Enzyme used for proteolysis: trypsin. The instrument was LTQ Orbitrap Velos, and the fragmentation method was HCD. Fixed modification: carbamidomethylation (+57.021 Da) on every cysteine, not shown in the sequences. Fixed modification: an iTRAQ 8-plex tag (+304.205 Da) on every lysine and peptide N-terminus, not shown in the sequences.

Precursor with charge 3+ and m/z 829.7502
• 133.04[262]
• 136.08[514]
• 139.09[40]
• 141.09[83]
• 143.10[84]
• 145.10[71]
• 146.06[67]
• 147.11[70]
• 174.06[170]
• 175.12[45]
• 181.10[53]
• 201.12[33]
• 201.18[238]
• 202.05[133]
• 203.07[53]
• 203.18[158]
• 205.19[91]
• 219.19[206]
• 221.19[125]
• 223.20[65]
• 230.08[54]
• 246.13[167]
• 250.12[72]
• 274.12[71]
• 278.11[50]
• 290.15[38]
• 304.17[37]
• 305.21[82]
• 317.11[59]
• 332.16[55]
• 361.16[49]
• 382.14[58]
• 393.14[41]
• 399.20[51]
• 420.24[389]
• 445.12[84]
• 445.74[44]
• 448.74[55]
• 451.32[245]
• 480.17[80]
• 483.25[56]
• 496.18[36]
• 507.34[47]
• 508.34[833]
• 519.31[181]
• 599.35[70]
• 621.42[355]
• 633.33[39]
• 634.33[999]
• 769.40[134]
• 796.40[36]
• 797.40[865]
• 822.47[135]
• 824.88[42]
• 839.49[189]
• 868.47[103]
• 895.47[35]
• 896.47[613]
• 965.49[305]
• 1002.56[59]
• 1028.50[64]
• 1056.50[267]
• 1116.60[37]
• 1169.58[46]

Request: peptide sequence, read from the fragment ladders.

The precursor appears at m/z 829.7502 with charge 3+; its neutral mass is 2486.229 Da.

y series (read from the C-terminus; start 19.018, water plus a proton):
y1 451.32: +432.30 = K(+304.21)
y2 508.34: +57.02 = G
y3 621.42: +113.08 = L/I
y(n) 839.49: +218.07 = a gap that may be A + M(+15.99), or M + S (this step gives no order)
y(n) 1002.56: +163.07 = Y
y(n) 1116.60: +114.04 = N
Beyond the last y ion, up to the whole peptide (MH+): 1370.64 = a gap, left open

For the b series, read from the N-terminus and start from a proton (1.007):
b1 420.24: +419.23 = D with the terminal +304.21
b2 519.31: +99.07 = V
b3 634.33: +115.02 = D
b4 797.40: +163.07 = Y
b5 896.47: +99.07 = V
b6 1056.50: +160.03 = C(+57.02)
b7 1169.58: +113.08 = L/I

b 1169.58 plus y 1116.60 differs from the neutral mass plus two protons by 202.06 = a gap that may be A + M, or D + S (this step gives no order)

Reading, N- to C-terminus: DVDYVCL[202.06]NY[218.07]LGK (unresolved stretches are given as masses). Any L could be I.

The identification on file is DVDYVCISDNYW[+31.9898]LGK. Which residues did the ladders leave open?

The gap of 202.06 is SD, calculated 202.059.
The gap of 218.07 is W[+31.9898], calculated 218.069.
Calculated mass 2486.225 Da; observed 2486.229 Da.

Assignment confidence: very likely
Annotated peaks: 634.33 -> b3 | 797.40 -> b4 | 508.34 -> y2 | 896.47 -> b5 | 136.08 -> immonium Y | 420.24 -> b1 | 621.42 -> y3 | 1056.50 -> b6 | 133.04 -> immonium C(cam) | 451.32 -> y1 | 839.49 -> y4 | 519.31 -> b2 | 246.13 -> int CI-CO | 822.47 -> y4-NH3 | 769.40 -> a4 | 868.47 -> a5 | 305.21 -> intact tag | 480.17 -> int SDNY | 250.12 -> int NY-CO | 274.12 -> int CI | 1028.50 -> a6 | 317.11 -> int SDN | 1002.56 -> y5 | 382.14 -> int YW[+31.9898] | 332.16 -> int W[+31.9898]L | 230.08 -> int DN | 203.07 -> int SD | 278.11 -> int NY | 361.16 -> int CIS | 1169.58 -> b7 | 393.14 -> int DNY | 304.17 -> int W[+31.9898]L-CO | 1116.60 -> y6 | 496.18 -> int NYW[+31.9898] | 201.12 -> int IS